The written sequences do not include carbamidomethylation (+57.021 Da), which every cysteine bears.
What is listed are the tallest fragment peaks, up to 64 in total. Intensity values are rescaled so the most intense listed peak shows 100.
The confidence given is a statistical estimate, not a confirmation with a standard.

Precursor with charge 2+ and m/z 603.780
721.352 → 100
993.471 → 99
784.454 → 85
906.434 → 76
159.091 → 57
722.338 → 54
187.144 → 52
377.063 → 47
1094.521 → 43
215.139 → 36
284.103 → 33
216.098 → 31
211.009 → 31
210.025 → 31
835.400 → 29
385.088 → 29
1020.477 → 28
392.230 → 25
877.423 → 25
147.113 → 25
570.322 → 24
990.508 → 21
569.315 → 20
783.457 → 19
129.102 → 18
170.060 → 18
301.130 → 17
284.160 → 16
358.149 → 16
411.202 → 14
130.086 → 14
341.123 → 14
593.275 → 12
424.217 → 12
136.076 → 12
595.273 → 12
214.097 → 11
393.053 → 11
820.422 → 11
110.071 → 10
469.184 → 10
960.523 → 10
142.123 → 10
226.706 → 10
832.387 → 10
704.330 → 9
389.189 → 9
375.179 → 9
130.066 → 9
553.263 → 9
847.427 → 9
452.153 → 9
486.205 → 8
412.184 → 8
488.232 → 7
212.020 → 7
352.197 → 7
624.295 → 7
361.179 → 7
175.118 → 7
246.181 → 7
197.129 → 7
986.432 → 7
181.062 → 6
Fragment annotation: {"y1 +K": 147.113, "y3 +NY": 424.217, "y4 +E": 553.263, "y5 +A": 624.295, "y6 +P": 721.352, "y6²⁺": 361.179, "y8 +GQ": 906.434, "y9 +N": 1020.477, "b2 +WN": 301.130, "b3 +G": 358.149, "b4 +Q": 486.205, "y1-H2O": 129.102, "y1-NH3": 130.086, "y6-NH3": 704.330, "y7-NH3": 832.387, "b2-NH3": 284.103, "b3-NH3": 341.123, "b4-NH3": 469.184, "parent-NH3²⁺": 595.273, "PAEN internal": 412.184, "immonium Y": 136.076, "immonium W": 159.091}
Interpretation: WNGQPAENYK (99%)
Modifications: none
Theoretical neutral mass: 1205.5465 Da
Explained intensity: 35%
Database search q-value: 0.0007
Neutral mass: 1205.545 Da
Specificity: one end was not made by the enzyme

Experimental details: Sample: Homo sapiens. Experimental condition: material: cell lysate immunoprecipitate; genotype: USP20-Flag overexpression; treatment: control IgG pull-down. The digesting enzyme was trypsin. Which instrument? Orbitrap Exploris 480. Note that fragments of known charge are reported as if singly charged.